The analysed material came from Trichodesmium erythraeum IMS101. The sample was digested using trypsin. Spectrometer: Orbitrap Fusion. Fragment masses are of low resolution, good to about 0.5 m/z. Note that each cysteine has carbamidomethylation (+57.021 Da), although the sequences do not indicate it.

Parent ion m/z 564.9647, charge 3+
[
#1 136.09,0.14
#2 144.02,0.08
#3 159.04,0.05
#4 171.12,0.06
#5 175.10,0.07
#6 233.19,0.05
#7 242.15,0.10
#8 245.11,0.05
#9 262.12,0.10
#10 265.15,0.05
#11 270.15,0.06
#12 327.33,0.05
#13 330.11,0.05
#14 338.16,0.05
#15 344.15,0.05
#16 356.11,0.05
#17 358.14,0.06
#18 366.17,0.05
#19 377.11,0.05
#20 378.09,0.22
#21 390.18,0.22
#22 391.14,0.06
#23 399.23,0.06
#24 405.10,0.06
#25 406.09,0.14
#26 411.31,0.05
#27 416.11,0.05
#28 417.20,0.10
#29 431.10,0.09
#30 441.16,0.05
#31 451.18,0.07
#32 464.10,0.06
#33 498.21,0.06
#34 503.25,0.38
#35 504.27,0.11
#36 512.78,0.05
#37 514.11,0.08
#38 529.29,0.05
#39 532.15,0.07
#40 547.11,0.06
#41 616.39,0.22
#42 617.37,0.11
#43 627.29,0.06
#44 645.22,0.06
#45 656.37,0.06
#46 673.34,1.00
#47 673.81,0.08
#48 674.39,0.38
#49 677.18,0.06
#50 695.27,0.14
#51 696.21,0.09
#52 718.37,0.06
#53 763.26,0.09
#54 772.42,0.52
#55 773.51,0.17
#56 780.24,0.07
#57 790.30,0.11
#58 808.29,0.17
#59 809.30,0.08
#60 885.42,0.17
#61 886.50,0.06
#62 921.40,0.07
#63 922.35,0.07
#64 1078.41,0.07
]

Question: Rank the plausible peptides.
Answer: YTGEEDILVGLLQSR
Certainty: 99%

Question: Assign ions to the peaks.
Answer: immonium Y 136.09, y1 175.10, y2-NH3 245.11, y2 262.12, b2 265.15, y3 390.18, y3 iso1 391.14, b4 451.18, y4 503.25, y4 iso1 504.27, y5 616.39, y5 iso1 617.37, y6-NH3 656.37, y6 673.34, b6-H2O 677.18, b6 695.27, y7 772.42, y7 iso1 773.51, b7-H2O 790.30, b7 808.29, b7 iso1 809.30, y8 885.42, y8 iso1 886.50, b8 921.40

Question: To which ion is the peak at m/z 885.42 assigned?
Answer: m/z 885.42 is y8: the last 8 residues (LVGLLQSR), charge 1+.